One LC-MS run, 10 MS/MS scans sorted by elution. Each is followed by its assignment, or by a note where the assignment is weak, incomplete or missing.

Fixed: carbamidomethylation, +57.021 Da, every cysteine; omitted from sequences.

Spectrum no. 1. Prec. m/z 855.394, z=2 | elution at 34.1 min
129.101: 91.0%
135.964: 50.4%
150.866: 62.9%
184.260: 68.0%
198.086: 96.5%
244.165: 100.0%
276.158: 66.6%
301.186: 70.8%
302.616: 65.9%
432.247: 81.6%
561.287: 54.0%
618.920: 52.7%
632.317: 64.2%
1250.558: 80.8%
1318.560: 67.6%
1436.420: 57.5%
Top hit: GTGLMSGNNM(ox)VAEGVEK (prob. 0.85)
PTMs: oxidation on M10
Formula: C68H116N20O27S2
Bond coverage: 5 of 16
Labelled peaks: y1-18 (129.101), b3-18 (198.086), y2 (276.158), y4 (432.247), y5 (561.287), y6 (632.317), y12 (1250.558), b14-17 (1318.560)

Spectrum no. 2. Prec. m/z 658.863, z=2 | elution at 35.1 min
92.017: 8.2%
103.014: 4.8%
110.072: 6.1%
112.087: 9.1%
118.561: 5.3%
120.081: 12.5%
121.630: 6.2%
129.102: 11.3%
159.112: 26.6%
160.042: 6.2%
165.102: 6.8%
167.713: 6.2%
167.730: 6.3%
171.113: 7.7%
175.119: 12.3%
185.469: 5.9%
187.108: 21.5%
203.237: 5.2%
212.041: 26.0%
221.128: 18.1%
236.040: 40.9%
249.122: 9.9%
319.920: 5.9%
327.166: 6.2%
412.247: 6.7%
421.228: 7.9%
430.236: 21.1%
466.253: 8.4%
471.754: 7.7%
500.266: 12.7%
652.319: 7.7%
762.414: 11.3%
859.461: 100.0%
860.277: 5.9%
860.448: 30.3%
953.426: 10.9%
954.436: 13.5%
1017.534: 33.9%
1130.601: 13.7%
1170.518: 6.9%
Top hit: SVIGTPGTGTASLR (prob. 0.90)
PTMs: none
Formula: C55H97N17O20
Bond coverage: 5 of 13
Labelled peaks: Imm-R-17 (112.087), a2 (159.112), internal IG (171.113), y1 (175.119), b2 (187.108), y9-18(2+) (421.228), y9(2+) (430.236), y10-18(2+) (471.754), y11-18(2+) (500.266), y8 (762.414), y9 (859.461), y11 (1017.534)

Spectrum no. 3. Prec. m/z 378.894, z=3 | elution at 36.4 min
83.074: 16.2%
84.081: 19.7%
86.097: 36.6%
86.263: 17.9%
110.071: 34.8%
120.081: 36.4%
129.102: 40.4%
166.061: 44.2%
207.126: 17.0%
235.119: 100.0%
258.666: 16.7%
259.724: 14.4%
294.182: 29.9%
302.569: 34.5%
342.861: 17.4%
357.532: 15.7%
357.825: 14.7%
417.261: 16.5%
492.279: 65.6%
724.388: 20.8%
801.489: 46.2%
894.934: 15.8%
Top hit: VPHPIVPTFK (prob. 0.90)
PTMs: none
Formula: C56H87N13O12
Bond coverage: 3 of 9
Labelled peaks: Imm-K-17 (84.081), Imm-L/I (86.097), Imm-H (110.071), Imm-F (120.081), y1-18 (129.102), y2 (294.182), y4 (492.279), y7 (801.489)

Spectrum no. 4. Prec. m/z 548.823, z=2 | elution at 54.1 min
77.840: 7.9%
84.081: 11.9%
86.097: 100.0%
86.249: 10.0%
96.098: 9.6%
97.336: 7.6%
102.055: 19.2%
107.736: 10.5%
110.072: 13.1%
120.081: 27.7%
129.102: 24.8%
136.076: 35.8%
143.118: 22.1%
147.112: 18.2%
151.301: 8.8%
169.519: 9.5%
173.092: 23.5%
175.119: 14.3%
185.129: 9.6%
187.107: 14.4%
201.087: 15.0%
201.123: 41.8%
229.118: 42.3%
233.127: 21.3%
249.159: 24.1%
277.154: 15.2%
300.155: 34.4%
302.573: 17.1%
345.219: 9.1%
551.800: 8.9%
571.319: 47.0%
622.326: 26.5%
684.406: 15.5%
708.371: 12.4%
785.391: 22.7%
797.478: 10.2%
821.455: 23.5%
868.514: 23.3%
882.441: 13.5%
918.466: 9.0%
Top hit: VEALLPEGLR (prob. 0.99)
PTMs: none
Formula: C49H85N13O15
Bond coverage: 6 of 9
Labelled peaks: Imm-L/I (86.097), Imm-E (102.055), internal EA-28 (173.092), y1 (175.119), internal AL (185.129), internal EA (201.087), a2 (201.123), b2 (229.118), y5-18(2+) (277.154), b3 (300.155), y3 (345.219), y5 (571.319), y6 (684.406), y7 (797.478), y8 (868.514)

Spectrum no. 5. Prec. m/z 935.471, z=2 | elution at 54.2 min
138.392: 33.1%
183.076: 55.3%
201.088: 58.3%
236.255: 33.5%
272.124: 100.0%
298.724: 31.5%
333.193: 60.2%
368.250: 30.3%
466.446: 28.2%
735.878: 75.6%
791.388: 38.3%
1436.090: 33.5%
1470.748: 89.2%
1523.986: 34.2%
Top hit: (ac)-SAAQPNEAEKNIEIWK (prob. 0.90)
PTMs: acetylation on the N-terminus
Formula: C82H128N22O28
Bond coverage: 4 of 15
Labelled peaks: b2-18 (183.076), b2 (201.088), b3 (272.124), y2 (333.193), y12(2+) (735.878), y13-17(2+) (791.388), y12 (1470.748)

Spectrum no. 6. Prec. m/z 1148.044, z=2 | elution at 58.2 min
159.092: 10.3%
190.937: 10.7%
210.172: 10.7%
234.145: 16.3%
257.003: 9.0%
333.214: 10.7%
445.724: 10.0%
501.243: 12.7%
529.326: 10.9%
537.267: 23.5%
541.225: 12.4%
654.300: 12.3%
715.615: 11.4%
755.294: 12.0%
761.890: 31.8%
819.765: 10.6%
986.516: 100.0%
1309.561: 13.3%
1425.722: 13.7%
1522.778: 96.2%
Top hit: WGEGVDEPPENVPAGGEELVSK (prob. 0.60)
Labelled peaks: Imm-W (159.092), y2 (234.145), y3 (333.214), internal PPENV (537.267), internal PAGGEE (541.225), b7-18 (755.294), y15(2+) (761.890), y10 (986.516), b12 (1309.561), y14 (1425.722), y15 (1522.778)

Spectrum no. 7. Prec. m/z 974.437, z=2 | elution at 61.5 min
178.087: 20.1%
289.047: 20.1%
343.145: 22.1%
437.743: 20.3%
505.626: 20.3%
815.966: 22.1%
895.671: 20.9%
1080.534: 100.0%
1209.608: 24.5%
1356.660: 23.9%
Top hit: VTCACFEPSLDYCVVK (prob. 0.60)
Labelled peaks: b3-18 (343.145), y9 (1080.534), y11 (1356.660)

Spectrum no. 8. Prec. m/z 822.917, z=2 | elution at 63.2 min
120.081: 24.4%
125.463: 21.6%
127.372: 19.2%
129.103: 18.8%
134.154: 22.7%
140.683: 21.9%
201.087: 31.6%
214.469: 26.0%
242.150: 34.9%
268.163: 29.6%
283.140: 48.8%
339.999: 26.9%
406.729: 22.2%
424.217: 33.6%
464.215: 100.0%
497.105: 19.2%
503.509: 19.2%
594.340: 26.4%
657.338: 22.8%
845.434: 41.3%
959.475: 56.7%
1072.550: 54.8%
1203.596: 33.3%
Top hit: EALQMLNGDNELGIK (prob. 0.90)
PTMs: none
Formula: C69H117N19O25S
Bond coverage: 5 of 14
Labelled peaks: y1-18 (129.103), b2 (201.087), b4-18 (424.217), y8 (845.434), y9 (959.475), y10 (1072.550), y11 (1203.596)

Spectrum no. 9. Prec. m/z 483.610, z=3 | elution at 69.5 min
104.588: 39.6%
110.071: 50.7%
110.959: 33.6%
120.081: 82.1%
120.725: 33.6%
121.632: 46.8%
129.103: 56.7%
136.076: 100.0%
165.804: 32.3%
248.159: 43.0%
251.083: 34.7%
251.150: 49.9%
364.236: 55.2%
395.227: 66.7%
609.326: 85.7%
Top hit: IIHLSYLDVFTK (prob. 0.90)
PTMs: none
Formula: C70H109N15O18
Bond coverage: 4 of 11
Labelled peaks: Imm-H (110.071), Imm-F (120.081), y1-18 (129.103), Imm-Y (136.076), y2 (248.159), internal IH (251.150), b3 (364.236), y3 (395.227), y5 (609.326)

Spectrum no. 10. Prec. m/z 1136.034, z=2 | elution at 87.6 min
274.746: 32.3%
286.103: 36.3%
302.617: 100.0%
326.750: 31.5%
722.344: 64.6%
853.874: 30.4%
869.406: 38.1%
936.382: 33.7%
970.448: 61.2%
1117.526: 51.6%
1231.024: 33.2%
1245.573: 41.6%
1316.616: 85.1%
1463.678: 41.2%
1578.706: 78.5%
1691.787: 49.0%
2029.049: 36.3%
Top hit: DSTYLLDFAQFTFSTSSQGR (prob. 0.90)
PTMs: none
Formula: C101H147N25O35
Bond coverage: 9 of 19
Labelled peaks: b3-18 (286.103), y7 (722.344), y8 (869.406), y9 (970.448), y10 (1117.526), y11 (1245.573), y12 (1316.616), y13 (1463.678), y14 (1578.706), y15 (1691.787)

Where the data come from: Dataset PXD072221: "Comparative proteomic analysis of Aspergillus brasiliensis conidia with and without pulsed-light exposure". Derived from Aspergillus brasiliensis CBS 101740. Experimental condition: strain: CBS 101740; material: conidia; treatment: untreated control; dose: 0 J/cm2. Digestion enzyme: trypsin. The mass spectrometer used for acquisition was Q Exactive HF.